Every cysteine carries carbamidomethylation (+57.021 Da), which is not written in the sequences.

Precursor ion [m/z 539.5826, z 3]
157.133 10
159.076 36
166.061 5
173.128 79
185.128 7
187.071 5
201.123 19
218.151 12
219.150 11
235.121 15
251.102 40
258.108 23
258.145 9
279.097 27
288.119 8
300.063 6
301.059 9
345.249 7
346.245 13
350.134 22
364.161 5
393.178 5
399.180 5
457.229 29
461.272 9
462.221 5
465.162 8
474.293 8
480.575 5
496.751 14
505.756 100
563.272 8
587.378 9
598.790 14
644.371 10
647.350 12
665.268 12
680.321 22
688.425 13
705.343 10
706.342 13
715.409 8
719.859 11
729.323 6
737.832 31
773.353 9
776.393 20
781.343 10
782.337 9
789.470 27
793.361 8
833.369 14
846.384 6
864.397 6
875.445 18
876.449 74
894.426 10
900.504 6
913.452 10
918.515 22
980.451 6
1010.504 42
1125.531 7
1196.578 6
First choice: AADYADPHEWDKAK
Reliability: 0.99
Alternatives: none
Formula: C72H101N19O24; Calculated mass: 1615.7267 Da; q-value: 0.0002; Observed mass: 1615.726 Da; Residues whose order the peaks leave open: A13-K14
Matched peaks: 201.123: y2-NH3, 218.151: y2, 258.108: b3, 346.245: y3, 350.134: int. ADY, 364.161: int. PHE, 457.229: y7 2+, 461.272: y4, 465.162: int. DYAD, 496.751: y8-H2O 2+, 505.756: y8 2+, 563.272: y9 2+, 598.790: y10 2+, 647.350: y5, 665.268: int. PHEWD, 680.321: y11 2+, 729.323: y12-NH3 2+, 737.832: y12 2+, 773.353: y13 2+, 776.393: y6, 793.361: int. PHEWDK, 913.452: y7, 1010.504: y8, 1125.531: y9, 1196.578: y10
Probably mixed in: SAETTLEVVK, charge 2, m/z 538.80; its peaks: 159.076: b2, 288.119: b3, 345.249: y3, 474.293: y4, 587.378: y5, 688.425: y6, 789.470: y7, 918.515: y8

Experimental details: Sample from Aquifex aeolicus. Shotgun proteomic profiling of the chemolithoautotrophic hyperthermophile Aquifex aeolicus grown on hydrogen, thiosulfate and CO2, to check which carbon fixation enzymes (reverse TCA cycle, putative Wood-Ljungdahl-like pathway) are produced. These two runs are duplicate total-protein extracts prepared with the S-Trap method; there is no experimental contrast. Experimental condition: strain: VF5; material: cells; medium: SME mineral medium with H2/CO2 and thiosulfate; time: late exponential phase; extract: soluble fraction. Enzyme used for proteolysis: trypsin. Run on Q Exactive, fragmented with HCD.